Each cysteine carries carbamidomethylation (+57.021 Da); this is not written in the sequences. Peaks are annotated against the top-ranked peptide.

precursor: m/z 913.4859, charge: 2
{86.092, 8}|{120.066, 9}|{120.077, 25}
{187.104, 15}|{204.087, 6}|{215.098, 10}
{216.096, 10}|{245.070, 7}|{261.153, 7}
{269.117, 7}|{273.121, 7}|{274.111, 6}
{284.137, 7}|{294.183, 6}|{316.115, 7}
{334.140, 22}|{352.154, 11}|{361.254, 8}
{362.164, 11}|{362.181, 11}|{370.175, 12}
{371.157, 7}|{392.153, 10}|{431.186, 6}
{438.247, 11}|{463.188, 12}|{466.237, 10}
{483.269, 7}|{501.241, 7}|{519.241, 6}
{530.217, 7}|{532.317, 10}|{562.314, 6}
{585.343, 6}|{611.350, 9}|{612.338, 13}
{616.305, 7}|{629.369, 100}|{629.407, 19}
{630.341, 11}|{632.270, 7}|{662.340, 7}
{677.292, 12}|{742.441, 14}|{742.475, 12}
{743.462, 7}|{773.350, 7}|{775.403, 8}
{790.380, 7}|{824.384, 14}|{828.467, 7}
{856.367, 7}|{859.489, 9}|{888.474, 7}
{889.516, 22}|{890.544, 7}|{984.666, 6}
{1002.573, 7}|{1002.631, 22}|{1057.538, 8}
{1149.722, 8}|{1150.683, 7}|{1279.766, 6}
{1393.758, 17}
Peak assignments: 532.317 is y5; 629.369 is y6; 742.441 is y7; 889.516 is y8; 1393.758 is y12; 215.098 is b2; 362.164 is b3; 611.350 is y6-H2O; 612.338 is y6-NH3; 530.217 is b5-H2O; 273.121 is int(GNT); 316.115 is int(ADE); 334.140 is int(FAD); 370.175 is int(PGNT)
Best candidate: DVFADEFIFLPGNTLK
Posterior probability: 0.90
Runners-up: none close
Modifications: none | Elemental formula: C87H128N18O25 | Precursor error: +15.0 ppm | Intensity explained: 37% | Cleavages seen: 7 of 15 | Source protein: Dihydroxyacetone phosphate acyltransferase (GNPAT, O15228) | Position in protein: 519-534

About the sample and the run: Organism: Homo sapiens. iPSC protein digest analysed without prefractionation on a two-meter monolithic silica C18 capillary column coupled to a TripleTOF 5600; data searched with ProteinPilot, X!Tandem and Comet against UniProt/Swiss-Prot human. The enzyme used for digestion was trypsin. What were the spectra measured on? TripleTOF 5600.